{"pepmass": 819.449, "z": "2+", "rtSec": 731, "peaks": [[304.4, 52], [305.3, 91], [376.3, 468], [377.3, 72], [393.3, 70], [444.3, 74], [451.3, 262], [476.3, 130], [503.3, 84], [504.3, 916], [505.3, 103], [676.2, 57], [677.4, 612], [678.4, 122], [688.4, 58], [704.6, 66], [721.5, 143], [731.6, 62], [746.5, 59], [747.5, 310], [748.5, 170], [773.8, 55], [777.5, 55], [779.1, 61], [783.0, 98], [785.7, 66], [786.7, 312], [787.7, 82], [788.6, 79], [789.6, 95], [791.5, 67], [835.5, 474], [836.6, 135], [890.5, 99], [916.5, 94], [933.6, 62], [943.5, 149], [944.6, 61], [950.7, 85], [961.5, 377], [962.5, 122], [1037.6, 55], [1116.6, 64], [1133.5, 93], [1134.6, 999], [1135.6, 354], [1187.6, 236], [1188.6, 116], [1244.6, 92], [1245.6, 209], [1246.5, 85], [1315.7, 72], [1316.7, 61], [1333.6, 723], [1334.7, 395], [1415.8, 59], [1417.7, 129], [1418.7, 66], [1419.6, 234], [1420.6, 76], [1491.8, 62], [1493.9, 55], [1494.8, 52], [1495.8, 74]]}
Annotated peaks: 376.3 -> b1, 377.3 -> b1 iso1, 451.3 -> y1, 476.3 -> a2, 504.3 -> b2, 505.3 -> b2 iso1, 677.4 -> y3, 678.4 -> y3 iso1, 688.4 -> b4, 731.6 -> y4-NH3, 748.5 -> y4, 835.5 -> y5, 836.6 -> y5 iso1, 890.5 -> b6, 943.5 -> b7-H2O, 950.7 -> y6, 961.5 -> b7, 962.5 -> b7 iso1, 1037.6 -> y7, 1116.6 -> y8-H2O, 1134.6 -> y8, 1135.6 -> y8 iso1, 1187.6 -> b9, 1188.6 -> b9 iso1, 1244.6 -> y9-H2O, 1245.6 -> y9-NH3, 1246.5 -> y9-NH3 iso1
Best hit: [+304.2054]-AQPSDSAPEK[+304.2054], almost certain, 99%
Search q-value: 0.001; Precursor neutral mass: 1636.883 Da; Order not fixed by the main ion series: P8-E9

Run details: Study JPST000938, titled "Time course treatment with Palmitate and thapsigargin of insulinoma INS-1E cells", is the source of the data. This sample is of Rattus rattus origin. Conditions of this sample: material: INS-1E insulinoma cells; strain: INS-1E. The protease used was trypsin. The spectra come from LTQ Orbitrap Velos, and fragmentation was by CID. Low-resolution MS/MS; allow 0.5 m/z on fragment masses.